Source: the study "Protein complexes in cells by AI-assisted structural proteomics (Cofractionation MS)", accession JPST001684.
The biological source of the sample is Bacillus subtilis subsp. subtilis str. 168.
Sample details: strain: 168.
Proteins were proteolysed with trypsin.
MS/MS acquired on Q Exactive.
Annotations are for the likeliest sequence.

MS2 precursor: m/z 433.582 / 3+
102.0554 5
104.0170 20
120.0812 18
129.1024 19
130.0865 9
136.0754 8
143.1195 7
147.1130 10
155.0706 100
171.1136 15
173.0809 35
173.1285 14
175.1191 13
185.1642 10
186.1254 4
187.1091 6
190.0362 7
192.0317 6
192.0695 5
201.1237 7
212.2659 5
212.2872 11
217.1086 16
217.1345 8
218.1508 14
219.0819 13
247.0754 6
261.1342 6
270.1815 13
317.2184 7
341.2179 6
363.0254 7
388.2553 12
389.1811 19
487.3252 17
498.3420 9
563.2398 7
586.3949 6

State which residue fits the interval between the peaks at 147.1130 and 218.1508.
Gap: 71.0378 | Match: alanine (A) | Residue mass: 71.0371

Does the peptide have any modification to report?
No modification to report.

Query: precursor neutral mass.
1297.724 Da, i.e. (m/z − 1.00728) × 3.

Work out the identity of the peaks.
| m/z | ion |
|---|---|
| 147.1130 | y1 |
| 218.1508 | y2 |
| 317.2184 | y3 |
| 388.2553 | y4 |
| 487.3252 | y5 |
| 586.3949 | y6 |
| 270.1815 | b3 |
| 129.1024 | y1-H2O |
| 130.0865 | y1-NH3 |
| 201.1237 | y2-NH3 |
| 185.1642 | a2 |
| 341.2179 | int. AVVA |
| 102.0554 | E immonium |

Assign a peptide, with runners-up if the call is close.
{"VIGQDEAVVAVAK": 0.99}